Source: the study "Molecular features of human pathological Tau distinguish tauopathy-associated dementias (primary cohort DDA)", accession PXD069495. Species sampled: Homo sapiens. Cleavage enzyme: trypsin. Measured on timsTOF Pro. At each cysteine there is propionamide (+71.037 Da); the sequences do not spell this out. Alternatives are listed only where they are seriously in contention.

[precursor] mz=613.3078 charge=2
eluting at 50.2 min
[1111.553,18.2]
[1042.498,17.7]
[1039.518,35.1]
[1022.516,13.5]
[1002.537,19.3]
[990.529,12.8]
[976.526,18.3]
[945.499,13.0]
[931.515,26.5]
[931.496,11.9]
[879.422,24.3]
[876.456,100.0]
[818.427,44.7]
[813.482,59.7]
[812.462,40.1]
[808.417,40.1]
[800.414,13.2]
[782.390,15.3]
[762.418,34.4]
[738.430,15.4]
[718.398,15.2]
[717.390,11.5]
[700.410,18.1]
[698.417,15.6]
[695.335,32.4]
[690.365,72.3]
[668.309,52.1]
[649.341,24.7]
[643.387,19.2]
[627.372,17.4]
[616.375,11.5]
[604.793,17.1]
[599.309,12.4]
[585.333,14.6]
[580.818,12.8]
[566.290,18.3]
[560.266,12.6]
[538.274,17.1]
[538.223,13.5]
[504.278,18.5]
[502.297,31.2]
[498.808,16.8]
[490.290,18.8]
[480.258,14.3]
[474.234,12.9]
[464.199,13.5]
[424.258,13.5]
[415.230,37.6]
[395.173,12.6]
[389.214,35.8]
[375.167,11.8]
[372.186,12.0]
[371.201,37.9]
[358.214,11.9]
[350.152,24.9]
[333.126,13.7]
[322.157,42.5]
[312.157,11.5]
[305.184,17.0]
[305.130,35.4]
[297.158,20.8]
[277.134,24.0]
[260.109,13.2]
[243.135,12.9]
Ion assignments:
mz,ion
389.214,y(3) +QNK
502.297,y(4) +I
649.341,y(5) +M(+15.99)
762.418,y(6) +L
876.456,y(7) +N
1039.518,y(8) +Y
350.152,b(2) +WY
464.199,b(3) +N
371.201,y(3)-H2O
372.186,y(3)-NH3
243.135,y(4)-NH3(2+)
585.333,y(5)-CH4SO
698.417,y(6)-CH4SO
812.462,y(7)-CH4SO
1022.516,y(8)-NH3
322.157,a(2)
604.793,precursor-NH3(2+)
375.167,NLM(+15.99) internal
ID: WYNLM(+15.99)IQNK
Reliability: almost certain, 99%
Monoisotopic mass: 1224.5961 Da | Explained intensity: 35% | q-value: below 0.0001 | Source protein: Succinate-semialdehyde dehydrogenase, mitochondrial (ALDH5A1, P51649) | Neutral mass: 1224.601 Da | Stretches of unproven order: Q7-K9